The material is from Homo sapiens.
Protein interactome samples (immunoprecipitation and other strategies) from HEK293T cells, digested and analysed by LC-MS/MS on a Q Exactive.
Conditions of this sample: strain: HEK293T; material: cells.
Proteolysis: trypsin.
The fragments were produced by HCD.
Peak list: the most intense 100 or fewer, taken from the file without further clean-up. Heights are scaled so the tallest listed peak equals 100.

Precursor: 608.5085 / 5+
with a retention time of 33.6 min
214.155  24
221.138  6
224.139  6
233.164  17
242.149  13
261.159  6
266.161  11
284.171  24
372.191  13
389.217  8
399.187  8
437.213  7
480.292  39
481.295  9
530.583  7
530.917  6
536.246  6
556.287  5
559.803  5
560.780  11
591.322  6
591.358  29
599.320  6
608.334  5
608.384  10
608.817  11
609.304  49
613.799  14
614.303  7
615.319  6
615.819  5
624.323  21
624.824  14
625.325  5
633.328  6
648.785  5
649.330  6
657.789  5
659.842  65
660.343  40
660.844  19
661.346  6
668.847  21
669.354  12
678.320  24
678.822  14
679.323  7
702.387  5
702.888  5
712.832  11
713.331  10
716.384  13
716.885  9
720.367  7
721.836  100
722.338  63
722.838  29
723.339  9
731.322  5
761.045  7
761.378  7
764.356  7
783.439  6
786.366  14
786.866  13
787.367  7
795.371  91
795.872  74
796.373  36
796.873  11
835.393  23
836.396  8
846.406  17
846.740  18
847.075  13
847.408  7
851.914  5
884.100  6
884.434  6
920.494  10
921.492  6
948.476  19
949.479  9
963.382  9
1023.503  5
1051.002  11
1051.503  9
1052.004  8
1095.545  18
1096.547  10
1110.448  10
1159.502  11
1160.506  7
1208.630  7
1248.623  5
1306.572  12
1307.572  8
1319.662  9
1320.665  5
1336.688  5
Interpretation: QLFLDAIHPTEAIFSEDRNTMEPVHK - very high, 99%
Modified residues: none | Molecular formula: C135H208N36O42S | Monoisotopic mass: 3037.4968 Da | Error: +3.1 ppm | Taxon: Homo sapiens | Order taken from the database: Q1-L2, D5-H8, P9-E11, R18-E22, P23-V24, H25-K26
Explained peaks: y12++ at 721.836, y13++ at 795.371, y13++ isotope at 795.872, b12-H2O++ at 659.842, y12++ isotope at 722.338, b12-H2O++ isotope at 660.343, y4 at 480.292, y13++ 2nd isotope at 796.373, y12++ 2nd isotope at 722.838, y2 at 284.171, a2 at 214.155, y11++ at 678.320, b12++ at 668.847, b11-H2O++ at 624.323, b12-H2O++ 2nd isotope at 660.844, y22+++ isotope at 846.740, internal-LF-CO at 233.164, y22+++ at 846.406, y13-H2O++ at 786.366, y11++ isotope at 678.822, y10++ at 613.799, b11-H2O++ isotope at 624.824, b2 at 242.149, y22+++ 2nd isotope at 847.075, b13-H2O++ at 716.384, y13-H2O++ isotope at 786.866, b3-NH3 at 372.191, b12++ isotope at 669.354, y2-H2O at 266.161, y18++ at 1051.002, y12-H2O++ at 712.832, y13++ 3rd isotope at 796.873, y12-H2O++ isotope at 713.331, b8-H2O at 920.494, b12-NH3 at 1319.662, y18++ isotope at 1051.503, b13-H2O++ isotope at 716.885, y12++ 3rd isotope at 723.339, y4 isotope at 481.295, b3 at 389.217, internal-PTEA at 399.187, y18++ 2nd isotope at 1052.004, internal-DAIH at 437.213, y13+++ at 530.583, y13-H2O++ 2nd isotope at 787.367, y11++ 2nd isotope at 679.323, y10++ isotope at 614.303, y22+++ 3rd isotope at 847.408, y23+++ at 884.100, b2-H2O at 224.139, internal-LF at 261.159, b7-H2O at 783.439, y5-H2O at 591.322, b11++ at 633.328, b8-H2O isotope at 921.492, y23+++ isotope at 884.434, b5-H2O at 599.320, b12-H2O++ 3rd isotope at 661.346, y13+++ isotope at 530.917, y9++ at 556.287, b12-NH3 isotope at 1320.665, b11-H2O++ 2nd isotope at 625.325, b12 at 1336.688, b10-H2O++ at 559.803, b11-NH3 at 1248.623, y14++ at 851.914